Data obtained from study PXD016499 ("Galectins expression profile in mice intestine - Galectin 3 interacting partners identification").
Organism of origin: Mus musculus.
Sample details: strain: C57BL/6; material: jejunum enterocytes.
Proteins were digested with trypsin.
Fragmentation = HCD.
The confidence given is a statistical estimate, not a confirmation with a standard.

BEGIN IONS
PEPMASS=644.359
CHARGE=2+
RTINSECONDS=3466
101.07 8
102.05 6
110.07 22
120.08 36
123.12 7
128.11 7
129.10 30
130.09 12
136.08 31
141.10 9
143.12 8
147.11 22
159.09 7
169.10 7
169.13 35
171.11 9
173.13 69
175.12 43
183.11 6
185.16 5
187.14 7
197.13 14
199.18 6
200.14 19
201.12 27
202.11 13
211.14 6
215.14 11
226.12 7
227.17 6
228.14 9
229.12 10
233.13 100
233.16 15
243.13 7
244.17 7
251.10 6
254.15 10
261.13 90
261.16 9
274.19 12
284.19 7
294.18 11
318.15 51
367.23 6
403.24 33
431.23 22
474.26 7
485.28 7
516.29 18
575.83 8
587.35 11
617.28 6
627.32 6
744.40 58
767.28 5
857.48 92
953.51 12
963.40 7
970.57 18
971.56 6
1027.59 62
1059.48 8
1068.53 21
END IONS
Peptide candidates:
1. M[+15.9949]LGILVENQVR 99%
PTMs: oxidation on M1 | Formula: C55H98N16O17S | Intensity explained: 60% | Cleavages seen: 7 of 10 | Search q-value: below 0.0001 | Organism: Mus musculus
Annotation:
m/z 175.12: y1 +R
m/z 274.19: y2 +V
m/z 516.29: y4 +NQ
m/z 744.40: y6 +VE
m/z 857.48: y7 +L
m/z 970.57: y8 +I
m/z 1027.59: y9 +G
m/z 261.13: b2 +M[+15.9949]L
m/z 318.15: b3 +G
m/z 431.23: b4 +I
m/z 627.32: y5-18
m/z 197.13: b2-64
m/z 254.15: b3-64
m/z 367.23: b4-64
m/z 233.13: a2
m/z 403.24: a4
m/z 143.12: internal LG-28
m/z 171.11: internal LG
m/z 199.18: internal IL-28
m/z 200.14: internal QV-28
m/z 201.12: internal VE-28
m/z 227.17: internal IL
m/z 228.14: internal QV
m/z 229.12: internal VE
m/z 101.07: Imm-Q
m/z 102.05: Imm-E